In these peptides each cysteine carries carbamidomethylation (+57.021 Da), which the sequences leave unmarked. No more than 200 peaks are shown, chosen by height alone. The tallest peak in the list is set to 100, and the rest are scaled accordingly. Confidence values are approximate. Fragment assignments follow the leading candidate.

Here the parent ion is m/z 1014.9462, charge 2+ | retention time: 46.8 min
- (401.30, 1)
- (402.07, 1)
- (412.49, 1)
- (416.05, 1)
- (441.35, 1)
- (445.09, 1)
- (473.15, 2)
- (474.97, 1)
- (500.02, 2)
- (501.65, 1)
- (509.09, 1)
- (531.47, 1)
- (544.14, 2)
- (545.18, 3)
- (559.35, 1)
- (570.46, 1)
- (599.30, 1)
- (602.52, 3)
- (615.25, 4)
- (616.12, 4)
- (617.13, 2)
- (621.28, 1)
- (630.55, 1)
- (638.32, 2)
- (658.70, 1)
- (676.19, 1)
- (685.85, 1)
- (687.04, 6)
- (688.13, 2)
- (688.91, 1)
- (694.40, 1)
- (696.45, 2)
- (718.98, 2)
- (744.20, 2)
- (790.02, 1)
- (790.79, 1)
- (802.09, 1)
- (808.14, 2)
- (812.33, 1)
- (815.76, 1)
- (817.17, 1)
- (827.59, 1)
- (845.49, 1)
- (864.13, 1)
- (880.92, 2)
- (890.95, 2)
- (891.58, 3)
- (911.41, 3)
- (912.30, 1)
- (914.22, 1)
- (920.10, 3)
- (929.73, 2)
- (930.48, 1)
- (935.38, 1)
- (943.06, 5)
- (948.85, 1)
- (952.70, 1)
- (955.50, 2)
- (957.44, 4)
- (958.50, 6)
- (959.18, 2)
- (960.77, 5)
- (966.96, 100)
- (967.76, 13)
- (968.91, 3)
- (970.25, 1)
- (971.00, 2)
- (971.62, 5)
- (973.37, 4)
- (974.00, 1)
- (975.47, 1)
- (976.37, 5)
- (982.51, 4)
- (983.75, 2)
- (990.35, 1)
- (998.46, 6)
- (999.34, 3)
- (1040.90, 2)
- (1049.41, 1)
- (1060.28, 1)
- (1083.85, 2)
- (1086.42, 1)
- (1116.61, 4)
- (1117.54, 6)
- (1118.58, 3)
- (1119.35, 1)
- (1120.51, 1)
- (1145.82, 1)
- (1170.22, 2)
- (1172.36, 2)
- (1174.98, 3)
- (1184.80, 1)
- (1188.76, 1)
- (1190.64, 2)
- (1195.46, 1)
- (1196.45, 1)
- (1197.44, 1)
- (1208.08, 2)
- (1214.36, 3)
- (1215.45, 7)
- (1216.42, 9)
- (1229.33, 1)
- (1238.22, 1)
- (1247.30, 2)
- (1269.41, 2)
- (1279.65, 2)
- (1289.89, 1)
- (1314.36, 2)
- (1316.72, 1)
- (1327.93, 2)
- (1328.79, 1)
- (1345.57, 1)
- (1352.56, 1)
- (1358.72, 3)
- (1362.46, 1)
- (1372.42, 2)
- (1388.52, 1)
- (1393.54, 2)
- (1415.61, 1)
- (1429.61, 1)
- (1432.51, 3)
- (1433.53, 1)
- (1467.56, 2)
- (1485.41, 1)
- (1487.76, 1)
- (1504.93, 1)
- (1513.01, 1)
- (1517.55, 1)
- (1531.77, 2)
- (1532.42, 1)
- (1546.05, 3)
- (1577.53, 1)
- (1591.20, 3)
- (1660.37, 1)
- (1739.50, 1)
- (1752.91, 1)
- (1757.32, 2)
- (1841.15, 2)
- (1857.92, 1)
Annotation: y10 at 1117.54; y11 +P at 1214.36; b6 at 615.25; y8-H3PO4 at 891.58; y11-H3PO4 at 1116.61; y14-H2O at 1467.56; y10 M+1 at 1118.58
Candidate: [Acetyl]-MDLAAAAEPGAGS[Phospho]QHPEVR
Reliability: 90%
Elemental formula: C81H130N25O32PS; Monoisotopic mass: 2027.8772 Da; Precursor error: +0.3 ppm; Matched intensity: 7%; Protein match: DNA replication licensing factor MCM6 (Mcm6, P97311); Protein's organism: Mus musculus; Measured neutral mass: 2027.878 Da; Stretches of unproven order: M1-A6, A7-E8, G10-R19

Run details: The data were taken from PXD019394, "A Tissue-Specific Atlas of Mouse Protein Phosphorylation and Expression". The sample is from Mus musculus. Conditions of this sample: run type: fraction series; material: testis; extract: phosphopeptides, SCX-IMAC enrichment; fraction: 3. Protease for the digest: trypsin. The measurements used LTQ Orbitrap as the mass spectrometer and CID for fragmentation. Fragment m/z values are accurate only to about 0.5.